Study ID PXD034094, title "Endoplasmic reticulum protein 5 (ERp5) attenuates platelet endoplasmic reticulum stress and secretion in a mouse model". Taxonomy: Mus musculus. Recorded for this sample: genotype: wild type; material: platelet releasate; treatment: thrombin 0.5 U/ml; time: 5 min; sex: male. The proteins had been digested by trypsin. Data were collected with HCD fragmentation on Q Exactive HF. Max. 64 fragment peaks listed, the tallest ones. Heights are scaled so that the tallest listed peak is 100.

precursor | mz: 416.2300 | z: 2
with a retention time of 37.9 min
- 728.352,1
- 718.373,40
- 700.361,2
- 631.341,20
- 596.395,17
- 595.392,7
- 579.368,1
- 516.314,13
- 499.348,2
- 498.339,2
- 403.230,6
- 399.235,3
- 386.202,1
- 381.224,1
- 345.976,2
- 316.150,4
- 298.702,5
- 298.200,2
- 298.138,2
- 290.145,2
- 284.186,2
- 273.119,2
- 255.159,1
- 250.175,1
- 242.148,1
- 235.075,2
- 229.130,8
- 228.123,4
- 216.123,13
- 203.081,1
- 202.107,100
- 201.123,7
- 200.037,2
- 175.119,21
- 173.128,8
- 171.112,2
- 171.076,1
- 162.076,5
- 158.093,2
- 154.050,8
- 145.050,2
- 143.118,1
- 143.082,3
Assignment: ISDIIDR - almost certain, 99%
Elemental formula: C35H62N10O13 | Calculated mass: 830.4498 Da | Backbone bonds with an ion: 6 of 6 | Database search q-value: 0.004
Assignments: 158.09: y1-NH3+; 173.13: a2+; 175.12: y1+; 201.12: b2+; 273.12: y2-NH3+; 290.15: y2+; 298.14: b3-H2O+; 316.15: b3+; 386.20: y3-NH3+; 403.23: y3+; 516.31: y4+; 631.34: y5+; 700.36: y6-H2O+; 718.37: y6+